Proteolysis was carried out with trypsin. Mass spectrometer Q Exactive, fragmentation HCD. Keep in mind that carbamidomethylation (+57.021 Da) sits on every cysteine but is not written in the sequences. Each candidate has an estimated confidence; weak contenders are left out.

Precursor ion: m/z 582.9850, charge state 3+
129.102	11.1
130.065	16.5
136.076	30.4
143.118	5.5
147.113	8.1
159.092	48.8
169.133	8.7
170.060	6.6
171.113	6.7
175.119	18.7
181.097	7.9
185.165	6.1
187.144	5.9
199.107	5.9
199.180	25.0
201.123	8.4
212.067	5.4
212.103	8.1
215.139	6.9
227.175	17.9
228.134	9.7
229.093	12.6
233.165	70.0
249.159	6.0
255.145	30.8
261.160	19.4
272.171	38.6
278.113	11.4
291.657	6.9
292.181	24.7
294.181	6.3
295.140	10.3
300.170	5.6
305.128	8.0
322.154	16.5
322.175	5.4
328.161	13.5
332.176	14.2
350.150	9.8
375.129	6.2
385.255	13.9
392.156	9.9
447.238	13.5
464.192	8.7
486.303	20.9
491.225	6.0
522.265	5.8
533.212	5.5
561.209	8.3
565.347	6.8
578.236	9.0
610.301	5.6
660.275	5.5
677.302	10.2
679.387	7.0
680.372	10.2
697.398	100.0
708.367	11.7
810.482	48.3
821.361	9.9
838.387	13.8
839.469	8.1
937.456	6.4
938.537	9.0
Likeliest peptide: FIWYNNVINPTLPR
Probability correct: 99%
Mods: none
Theoretical neutral mass: 1745.9253 Da
Intensity explained: 74%
Cleavages seen: 11 of 13
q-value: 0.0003
Neutral mass: 1745.933 Da
Order not shown by the fragments: F1-I2
What each peak is: Imm-Y at 136.076 | Imm-W at 159.092 | int(PT-CO) at 171.113 | y1+ at 175.119 | int(PT-H2O) at 181.097 | int(TL-CO) at 187.144 | int(PT) at 199.107 | int(NP) at 212.103 | int(TL) at 215.139 | int(IN) at 228.134 | int(NN) at 229.093 | a2+ at 233.165 | y2-NH3+ at 255.145 | b2+ at 261.160 | y2+ at 272.171 | int(YN) at 278.113 | y5++ at 292.181 | int(IW) at 300.170 | int(WY-CO) at 322.154 | int(NNV) at 328.161 | int(WY) at 350.150 | y3+ at 385.255 | int(YNN) at 392.156 | b3+ at 447.238 | int(WYN) at 464.192 | y4+ at 486.303 | int(YNNV) at 491.225 | y5-H2O+ at 565.347 | int(WYNN) at 578.236 | b4+ at 610.301 | y6-H2O+ at 679.387 | y6-NH3+ at 680.372 | y6+ at 697.398 | y7+ at 810.482 | b6-NH3+ at 821.361 | b6+ at 838.387 | b7+ at 937.456